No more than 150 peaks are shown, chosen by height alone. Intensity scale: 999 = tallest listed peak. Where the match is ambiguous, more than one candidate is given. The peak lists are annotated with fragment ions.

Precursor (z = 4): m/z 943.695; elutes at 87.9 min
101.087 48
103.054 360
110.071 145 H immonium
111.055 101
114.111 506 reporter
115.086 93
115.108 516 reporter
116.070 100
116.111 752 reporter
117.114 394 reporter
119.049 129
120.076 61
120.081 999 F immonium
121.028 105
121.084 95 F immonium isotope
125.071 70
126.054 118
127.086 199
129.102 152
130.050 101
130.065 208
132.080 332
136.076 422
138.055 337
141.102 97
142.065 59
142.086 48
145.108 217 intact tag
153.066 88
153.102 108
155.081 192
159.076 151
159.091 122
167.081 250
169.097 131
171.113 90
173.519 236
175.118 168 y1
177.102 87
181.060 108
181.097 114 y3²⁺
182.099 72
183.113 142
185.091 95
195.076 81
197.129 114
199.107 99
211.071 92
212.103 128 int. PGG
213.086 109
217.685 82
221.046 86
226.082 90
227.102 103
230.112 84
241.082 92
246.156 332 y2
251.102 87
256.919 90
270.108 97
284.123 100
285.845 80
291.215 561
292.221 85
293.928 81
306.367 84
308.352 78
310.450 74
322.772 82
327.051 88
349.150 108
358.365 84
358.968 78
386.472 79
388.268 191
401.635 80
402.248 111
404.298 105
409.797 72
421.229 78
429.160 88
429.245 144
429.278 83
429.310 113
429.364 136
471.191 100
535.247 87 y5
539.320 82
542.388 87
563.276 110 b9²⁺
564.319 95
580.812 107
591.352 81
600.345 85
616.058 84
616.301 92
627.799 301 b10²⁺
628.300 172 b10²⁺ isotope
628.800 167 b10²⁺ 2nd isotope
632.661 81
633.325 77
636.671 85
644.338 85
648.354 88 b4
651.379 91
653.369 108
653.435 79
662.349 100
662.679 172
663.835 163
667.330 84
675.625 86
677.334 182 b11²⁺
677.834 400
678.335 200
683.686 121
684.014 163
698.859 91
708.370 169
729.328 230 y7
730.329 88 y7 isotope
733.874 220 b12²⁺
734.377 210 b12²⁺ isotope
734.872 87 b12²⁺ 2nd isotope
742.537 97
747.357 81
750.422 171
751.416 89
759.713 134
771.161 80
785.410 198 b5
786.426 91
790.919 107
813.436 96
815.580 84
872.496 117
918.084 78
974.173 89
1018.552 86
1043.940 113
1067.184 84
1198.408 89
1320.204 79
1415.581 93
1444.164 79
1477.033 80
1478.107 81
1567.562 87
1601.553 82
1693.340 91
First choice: (itraq4)-FLNEHPGGEEVLLEQAGVDASESFEDVGHSSDAR - very likely
Chemical formula: C158[13C]3H243N44[15N]O60; Matched intensity: 31%; Protein's organism: Homo sapiens

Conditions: The biological source of the sample is Homo sapiens. Experimental condition: material: brain vessel tissue; groups in itraq mix: control and three intracranial aneurysm subgroups (pooled). Protein digestion was performed with trypsin. How were the spectra acquired? On LTQ Orbitrap, using HCD.